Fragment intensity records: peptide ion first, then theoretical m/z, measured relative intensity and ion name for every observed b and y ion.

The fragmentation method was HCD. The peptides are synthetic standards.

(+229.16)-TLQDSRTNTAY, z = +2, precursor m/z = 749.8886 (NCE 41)
182.081 13 y1
253.118 5 y2
331.218 45 b1
444.302 32 b2
465.764 5 b6++
516.288 2 b7++
569.257 1 y5
572.361 34 b3
573.309 2 b8++
623.833 3 b9++
659.352 4 b10++
687.387 89 b4
725.358 5 y6
774.419 17 b5
812.390 100 y7
927.417 9 y8
1055.475 7 y9
1168.559 12 y10

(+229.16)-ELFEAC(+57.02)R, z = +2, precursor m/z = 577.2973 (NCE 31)
175.119 51 y1
335.150 4 y2
359.213 44 b1
406.187 64 y3
472.297 32 b2
535.229 4 y4
619.365 35 b3
682.298 27 y5
748.408 100 b4
795.382 51 y6
819.445 68 b5
979.476 34 b6

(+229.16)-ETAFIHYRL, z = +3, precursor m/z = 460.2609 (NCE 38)
288.203 6 y2
294.666 32 y4++
351.208 2 y5++
359.213 16 b1
451.266 41 y3
460.260 45 b2
531.298 100 b3
588.325 73 y4
678.366 55 b4
701.409 14 y5
791.450 7 b5
848.478 4 y6

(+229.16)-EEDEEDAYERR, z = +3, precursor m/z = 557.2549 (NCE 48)
166.114 46 y2++
175.119 92 y1
230.635 3 y3++
312.167 10 y4++
331.220 23 y2
347.685 61 y5++
359.213 34 b1
405.199 8 y6++
460.263 17 y3
469.720 5 y7++
488.255 30 b2
534.241 6 y8++
591.755 2 y9++
603.282 100 b3
623.326 3 y4
656.276 1 y10++
694.363 5 y5
732.325 30 b4
809.390 1 y6
861.368 8 b5
976.394 15 b6
1047.432 2 b7

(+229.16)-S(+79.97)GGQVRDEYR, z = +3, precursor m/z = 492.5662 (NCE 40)
175.119 81 y1
338.182 100 y2
369.680 3 y5++
397.169 6 b1
419.214 3 y6++
467.225 39 y3
505.237 7 b7++
511.211 12 b3
511.754 5 y8++
540.265 10 y9++
569.758 8 b8++
582.252 28 y4
639.270 11 b4

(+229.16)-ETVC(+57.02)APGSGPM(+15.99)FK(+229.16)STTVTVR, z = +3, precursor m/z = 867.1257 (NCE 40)
175.119 61 y1
274.187 9 y2
359.213 67 b1
375.235 10 y3
460.260 73 b2
474.303 9 y4
559.329 62 b3
560.848 7 y8++
575.351 16 y5
634.382 13 y9++
676.399 19 y6
719.360 100 b4
756.426 1 y11++
763.431 32 y7
784.937 2 y12++
790.397 88 b5
828.453 2 y13++
905.490 4 y15++
944.471 11 b7
962.489 2 b14++
1031.503 16 b8
1063.537 2 b16++
1070.558 5 y18++
1088.524 19 b9
1120.689 9 y8
1267.757 7 y9

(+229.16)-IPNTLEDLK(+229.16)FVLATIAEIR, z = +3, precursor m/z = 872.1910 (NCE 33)
175.119 24 y1
288.203 36 y2
343.254 84 b1
702.414 4 y6
741.950 12 b9++
745.469 8 y11++
773.452 8 y7
802.011 44 y12++
815.484 12 b10++
859.524 8 y13++
865.019 8 b11++
886.536 12 y8
921.561 8 b12++
924.046 4 y14++
957.079 4 b13++
985.604 8 y9
1007.603 8 b14++
1012.551 16 b7
1031.111 4 y16++
1099.664 8 b16++
1132.672 12 y10
1136.659 100 y18++
1164.185 8 b17++
1220.727 8 b18++
1489.930 4 y11